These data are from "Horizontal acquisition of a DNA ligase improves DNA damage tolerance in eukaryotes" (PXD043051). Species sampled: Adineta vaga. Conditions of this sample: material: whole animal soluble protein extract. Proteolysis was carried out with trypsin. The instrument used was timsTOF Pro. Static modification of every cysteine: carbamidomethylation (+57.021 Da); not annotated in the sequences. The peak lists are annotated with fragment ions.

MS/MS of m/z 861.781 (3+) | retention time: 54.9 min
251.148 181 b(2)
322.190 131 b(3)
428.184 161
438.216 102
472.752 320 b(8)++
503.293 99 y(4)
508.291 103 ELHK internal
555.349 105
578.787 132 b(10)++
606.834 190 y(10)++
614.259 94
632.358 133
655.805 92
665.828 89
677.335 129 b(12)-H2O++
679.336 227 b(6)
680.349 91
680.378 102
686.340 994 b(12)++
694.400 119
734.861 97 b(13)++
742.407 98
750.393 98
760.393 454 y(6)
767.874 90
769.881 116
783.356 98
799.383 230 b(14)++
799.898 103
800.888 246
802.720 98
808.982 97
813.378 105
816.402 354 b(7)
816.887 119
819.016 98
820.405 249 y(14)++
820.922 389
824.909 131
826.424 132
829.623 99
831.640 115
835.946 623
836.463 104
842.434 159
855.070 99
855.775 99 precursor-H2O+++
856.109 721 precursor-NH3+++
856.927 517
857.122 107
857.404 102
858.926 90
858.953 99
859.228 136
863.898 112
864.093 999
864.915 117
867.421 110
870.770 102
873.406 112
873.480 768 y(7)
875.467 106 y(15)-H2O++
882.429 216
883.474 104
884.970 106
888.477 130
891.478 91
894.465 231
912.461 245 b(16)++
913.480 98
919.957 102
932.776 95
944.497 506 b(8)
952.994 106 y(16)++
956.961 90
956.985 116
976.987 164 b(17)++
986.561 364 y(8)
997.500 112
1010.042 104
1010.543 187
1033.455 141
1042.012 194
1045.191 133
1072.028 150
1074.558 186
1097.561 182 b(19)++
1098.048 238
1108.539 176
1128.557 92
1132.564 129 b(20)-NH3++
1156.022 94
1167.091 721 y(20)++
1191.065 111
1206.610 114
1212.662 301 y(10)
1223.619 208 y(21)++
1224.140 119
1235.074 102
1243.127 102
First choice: HLADELHKPDTNPEILEQLSQR [99%]
Elemental formula: C111H179N33O38
Calculated monoisotopic mass: 2582.3089 Da
Intensity explained: 44%
Bond coverage: 15 of 21
Observed mass: 2582.321 Da
Order not shown by the fragments: D4-L6, P9-D10, T11-N12, S20-R22